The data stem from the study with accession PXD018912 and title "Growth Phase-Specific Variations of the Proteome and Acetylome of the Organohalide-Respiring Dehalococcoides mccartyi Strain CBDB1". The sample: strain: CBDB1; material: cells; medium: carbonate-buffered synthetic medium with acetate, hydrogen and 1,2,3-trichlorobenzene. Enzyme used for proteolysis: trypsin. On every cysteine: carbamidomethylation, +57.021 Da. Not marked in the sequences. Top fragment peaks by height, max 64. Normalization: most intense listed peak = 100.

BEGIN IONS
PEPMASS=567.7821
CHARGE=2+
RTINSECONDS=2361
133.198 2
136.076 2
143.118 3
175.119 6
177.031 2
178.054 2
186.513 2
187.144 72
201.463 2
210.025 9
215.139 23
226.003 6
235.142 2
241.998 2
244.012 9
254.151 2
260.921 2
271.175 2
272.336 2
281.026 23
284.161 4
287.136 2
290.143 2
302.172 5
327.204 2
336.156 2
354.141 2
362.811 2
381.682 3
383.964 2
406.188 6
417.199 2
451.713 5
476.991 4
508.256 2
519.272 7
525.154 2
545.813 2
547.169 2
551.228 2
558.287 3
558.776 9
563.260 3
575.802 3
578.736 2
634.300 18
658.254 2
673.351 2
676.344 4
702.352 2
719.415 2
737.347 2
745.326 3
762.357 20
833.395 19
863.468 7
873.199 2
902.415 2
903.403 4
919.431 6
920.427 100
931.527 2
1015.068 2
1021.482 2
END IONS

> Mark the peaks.
175.119,y1
187.144,a2
215.139,b2
284.161,b3-H2O
287.136,int SAQ
302.172,b3
381.682,y6++
406.188,y3
417.199,y7++
451.713,y8-H2O++
508.256,y9-H2O++
519.272,y4
558.776,p-H2O++
634.300,y5
745.326,y6-NH3
762.357,y6
833.395,y7
902.415,y8-H2O
903.403,y8-NH3
920.427,y8

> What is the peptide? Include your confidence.
1. TLSAQDLACR (confidence 99%)

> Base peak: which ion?
What appears at m/z 920.427 is y8, namely the last 8 residues (SAQDLACR), charge 1+.